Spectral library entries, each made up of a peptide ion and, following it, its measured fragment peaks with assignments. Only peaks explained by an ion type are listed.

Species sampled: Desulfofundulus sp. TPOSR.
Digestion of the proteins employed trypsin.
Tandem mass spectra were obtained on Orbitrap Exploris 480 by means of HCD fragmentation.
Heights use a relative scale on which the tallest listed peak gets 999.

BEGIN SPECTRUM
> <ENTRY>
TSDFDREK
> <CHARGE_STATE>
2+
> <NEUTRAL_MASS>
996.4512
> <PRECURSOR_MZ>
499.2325
m/z        I          label
112.088    167        immonium R-NH3
120.081    114        immonium F
129.103    700        y1-H2O
147.114    151        y1
161.093    484        a2
189.087    367        b2
286.105    175        b3-H2O
347.680    131        y5^2
405.197    288        y6^2
432.260    260        y3
448.714    494        y7^2
547.287    242        y4
694.357    619        y5
809.385    999        y6
896.418    480        y7
END SPECTRUM
Confidence in the match: fairly high